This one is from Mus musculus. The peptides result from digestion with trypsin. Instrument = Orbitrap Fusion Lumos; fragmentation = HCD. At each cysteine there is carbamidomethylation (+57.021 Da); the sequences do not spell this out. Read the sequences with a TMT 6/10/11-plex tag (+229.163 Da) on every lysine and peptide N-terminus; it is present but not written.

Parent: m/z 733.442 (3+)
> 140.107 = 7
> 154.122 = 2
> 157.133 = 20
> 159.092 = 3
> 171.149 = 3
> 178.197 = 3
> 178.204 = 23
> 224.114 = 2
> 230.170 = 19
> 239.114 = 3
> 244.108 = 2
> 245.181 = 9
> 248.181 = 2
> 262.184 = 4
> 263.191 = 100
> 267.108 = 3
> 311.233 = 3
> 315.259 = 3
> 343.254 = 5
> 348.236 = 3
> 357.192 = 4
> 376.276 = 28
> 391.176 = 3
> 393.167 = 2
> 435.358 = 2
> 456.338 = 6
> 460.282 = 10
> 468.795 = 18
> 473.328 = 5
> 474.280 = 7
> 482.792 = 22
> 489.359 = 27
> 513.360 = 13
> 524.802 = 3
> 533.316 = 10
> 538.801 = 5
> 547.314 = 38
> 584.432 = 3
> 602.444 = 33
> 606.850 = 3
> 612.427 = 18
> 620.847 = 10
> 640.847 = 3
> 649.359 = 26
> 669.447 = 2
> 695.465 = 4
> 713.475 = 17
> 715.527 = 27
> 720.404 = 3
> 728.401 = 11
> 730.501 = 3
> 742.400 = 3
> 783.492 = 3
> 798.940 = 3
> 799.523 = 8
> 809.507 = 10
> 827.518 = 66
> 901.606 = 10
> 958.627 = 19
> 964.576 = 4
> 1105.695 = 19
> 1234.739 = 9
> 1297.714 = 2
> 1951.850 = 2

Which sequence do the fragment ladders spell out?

A precursor at m/z 733.442 with charge 3+ means a neutral mass of 2197.304 Da.

y fragments, read from the C-terminus, starting with one water and one proton (19.018):
y1 376.276: +357.258 = K(+229.16)
y2 489.359: +113.083 = L/I
y3 602.444: +113.085 = L/I
y4 715.527: +113.083 = L/I
y5 901.606: +186.079 = W
y6 958.627: +57.021 = G
y7 1105.695: +147.068 = F
y8 1234.739: +129.044 = E
Interval from the last y ion to the full peptide (MH+): 963.57 = residues left unassigned

The b ions, taken from the N-terminus, build up from a proton (1.007):
b1 343.254: +342.247 = L/I with the terminal +229.16
b2 456.338: +113.084 = L/I
b3 513.360: +57.022 = G
b4 612.427: +99.067 = V
b5 713.475: +101.048 = T
b6 827.518: +114.043 = N
b7 964.576: +137.058 = H
b 1297.714: +333.138 = a gap that fits F + W (order open)

LLGVTNHEFGWLLLK matches; calculated mass 2197.303 Da. The steps do not tell L from I, so the letters chosen there are not shown by the ladders.

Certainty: 99%
Interpreted peaks: 376.276 y1 | 489.359 y2 | 245.181 y2(2+) | 602.444 y3 | 715.527 y4 | 901.606 y5 | 958.627 y6 | 1105.695 y7 | 1234.739 y8 | 343.254 b1 | 456.338 b2 | 513.360 b3 | 612.427 b4 | 713.475 b5 | 827.518 b6 | 964.576 b7 | 482.792 b7(2+) | 547.314 b8(2+) | 620.847 b9(2+) | 1297.714 b10 | 649.359 b10(2+) | 742.400 b11(2+) | 798.940 b12(2+) | 584.432 y3-18 | 695.465 b5-18 | 809.507 b6-18 | 474.280 b7-17(2+) | 538.801 b8-17(2+) | 640.847 b10-17(2+) | 315.259 a1 | 799.523 a6 | 239.114 internal HE-28 | 244.108 internal GW | 267.108 internal HE | 357.192 internal GWL | 391.176 internal FGW | 159.092 imm(W) | 230.170 intact tag